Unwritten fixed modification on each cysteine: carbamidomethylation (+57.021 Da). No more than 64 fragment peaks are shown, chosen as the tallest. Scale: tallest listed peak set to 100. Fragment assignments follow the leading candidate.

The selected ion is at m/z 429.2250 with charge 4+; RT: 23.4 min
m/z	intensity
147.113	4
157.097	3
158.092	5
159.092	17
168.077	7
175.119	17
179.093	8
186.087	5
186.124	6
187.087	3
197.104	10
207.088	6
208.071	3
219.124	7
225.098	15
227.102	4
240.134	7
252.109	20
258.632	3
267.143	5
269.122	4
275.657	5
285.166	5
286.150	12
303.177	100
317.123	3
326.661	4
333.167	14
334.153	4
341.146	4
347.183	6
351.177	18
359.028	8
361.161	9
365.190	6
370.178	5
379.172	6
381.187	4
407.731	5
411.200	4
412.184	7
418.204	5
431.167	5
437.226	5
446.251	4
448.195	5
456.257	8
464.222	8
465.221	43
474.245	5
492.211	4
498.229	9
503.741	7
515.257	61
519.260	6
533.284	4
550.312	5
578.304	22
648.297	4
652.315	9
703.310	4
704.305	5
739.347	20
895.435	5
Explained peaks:
y1	175.119
y2	303.177
y3	418.204
y4	515.257
y5	652.315
y5^2	326.661
y6	739.347
y6^2	370.178
y8	895.435
b3	351.177
b4	465.221
b5	578.304
y1-17	158.092
y2-18	285.166
y2-17	286.150
y4-17	498.229
y7-17^2	411.200
y9-17^2	503.741
b3-18	333.167
b3-17	334.153
b4-17	448.195
a2	186.124
a4	437.226
a5	550.312
internal GV	157.097
internal QG	186.087
internal SH-28	197.104
internal SH-18	207.088
internal SH	225.098
internal HN	252.109
internal PDQ	341.146
internal HNI	365.190
internal GVSH	381.187
ID: NVHNILQGVSHPDQR, 0.98
Mods: none | Formula: C72H116N26O23 | Error: +0.1 ppm | Share of listed intensity explained: 72% | Bond coverage: 10 of 14 | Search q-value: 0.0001 | Source protein: Trehalose phosphorylase (MMYC01_207158, A0A175W0C2) | Location: 421-435 | Observed mass: 1712.871 Da

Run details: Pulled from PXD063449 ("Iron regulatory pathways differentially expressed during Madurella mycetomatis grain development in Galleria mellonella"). The sample material stems from Madurella mycetomatis. Sample details: strain: MM55; material: mycelia; treatment: iron limitation; time: 7 days; medium: iron-deplete yeast nitrogen base with glucose and glutamine, pH 6.5; extract: SDS lysate, FASP tryptic digest. Enzyme: trypsin. How were the spectra acquired? On Q Exactive, using HCD.